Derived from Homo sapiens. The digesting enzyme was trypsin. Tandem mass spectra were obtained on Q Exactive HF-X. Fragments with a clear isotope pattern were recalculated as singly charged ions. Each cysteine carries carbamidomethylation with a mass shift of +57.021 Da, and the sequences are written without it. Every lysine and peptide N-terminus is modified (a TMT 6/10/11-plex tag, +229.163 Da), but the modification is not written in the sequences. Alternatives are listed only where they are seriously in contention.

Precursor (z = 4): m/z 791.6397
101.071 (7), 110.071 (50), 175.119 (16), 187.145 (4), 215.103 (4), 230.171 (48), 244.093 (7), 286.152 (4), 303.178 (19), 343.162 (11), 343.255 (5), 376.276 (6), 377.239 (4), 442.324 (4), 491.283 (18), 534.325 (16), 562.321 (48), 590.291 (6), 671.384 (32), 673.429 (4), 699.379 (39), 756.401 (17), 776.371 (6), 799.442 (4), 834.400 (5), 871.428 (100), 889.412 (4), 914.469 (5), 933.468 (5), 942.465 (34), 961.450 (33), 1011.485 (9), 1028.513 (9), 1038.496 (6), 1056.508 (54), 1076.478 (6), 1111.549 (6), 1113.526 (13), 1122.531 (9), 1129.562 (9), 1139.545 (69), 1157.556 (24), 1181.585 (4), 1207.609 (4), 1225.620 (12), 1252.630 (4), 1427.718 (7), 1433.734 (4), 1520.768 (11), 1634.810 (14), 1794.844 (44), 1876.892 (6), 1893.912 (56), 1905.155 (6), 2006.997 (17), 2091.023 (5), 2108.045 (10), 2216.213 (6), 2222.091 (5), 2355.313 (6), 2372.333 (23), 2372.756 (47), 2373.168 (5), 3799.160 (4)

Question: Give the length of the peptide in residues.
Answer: A total of 25 residues.

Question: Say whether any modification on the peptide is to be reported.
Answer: No modifications to list.

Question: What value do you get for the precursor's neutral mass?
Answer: 3162.530 Da; that is (m/z − 1.00728) times 4.

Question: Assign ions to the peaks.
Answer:
mz,ion
175.119,y1
303.178,y2
590.291,y5
776.371,y6
961.450,y9
1076.478,y10
1433.734,y11
1520.768,y12
1634.810,y13
1794.844,y14
1893.912,y15
2006.997,y16
2108.045,y17
2222.091,y18
1111.549,y18²⁺
377.239,b1
491.283,b2
562.321,b3
699.379,b4
756.401,b5
871.428,b6
942.465,b7
1056.508,b8
1157.556,b9
286.152,y2-NH3
889.412,y14-NH3²⁺
1876.892,y15-NH3
2091.023,y17-NH3
1038.496,b8-H2O
1139.545,b9-H2O
1252.630,b10-H2O
534.325,a3
671.384,a4
914.469,a7
1028.513,a8
1129.562,a9
244.093,int GDA
101.071,Q immonium
110.071,H immonium
230.171,tag ion

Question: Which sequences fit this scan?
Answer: FNAHGDANTIVCNSKDGGAWGTEQR
P(correct): 99%

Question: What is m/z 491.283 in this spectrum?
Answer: m/z 491.283 is b2: the first 2 residues (FN), charge 1+.